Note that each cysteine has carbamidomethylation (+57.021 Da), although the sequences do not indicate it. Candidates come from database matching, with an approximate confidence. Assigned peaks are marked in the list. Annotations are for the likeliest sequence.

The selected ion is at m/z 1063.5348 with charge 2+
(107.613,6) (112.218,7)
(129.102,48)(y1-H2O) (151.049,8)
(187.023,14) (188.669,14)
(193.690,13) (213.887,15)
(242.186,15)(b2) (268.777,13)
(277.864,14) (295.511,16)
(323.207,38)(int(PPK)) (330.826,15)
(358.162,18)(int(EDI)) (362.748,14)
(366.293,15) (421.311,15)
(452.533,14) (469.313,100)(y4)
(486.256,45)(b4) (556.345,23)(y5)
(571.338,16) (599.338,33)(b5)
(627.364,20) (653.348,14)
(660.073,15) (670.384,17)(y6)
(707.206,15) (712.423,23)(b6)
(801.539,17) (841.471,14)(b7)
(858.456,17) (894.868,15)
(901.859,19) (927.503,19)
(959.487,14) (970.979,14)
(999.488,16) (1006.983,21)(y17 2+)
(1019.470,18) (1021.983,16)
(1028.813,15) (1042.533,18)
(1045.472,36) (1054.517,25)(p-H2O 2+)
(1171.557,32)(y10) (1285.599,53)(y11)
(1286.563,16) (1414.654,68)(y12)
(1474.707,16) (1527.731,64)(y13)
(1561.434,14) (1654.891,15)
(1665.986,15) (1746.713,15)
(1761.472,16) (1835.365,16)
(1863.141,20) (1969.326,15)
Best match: LKEDILENEDEQNSPPKK
How sure: high
Modified residues: none
Molecular formula: C90H148N24O35
Calculated mass: 2125.0539 Da
Cleavages seen: 10 of 17

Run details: Conditions of this sample: run type: standard. MS/MS fragmentation: HCD. The sample consists of synthetic peptides.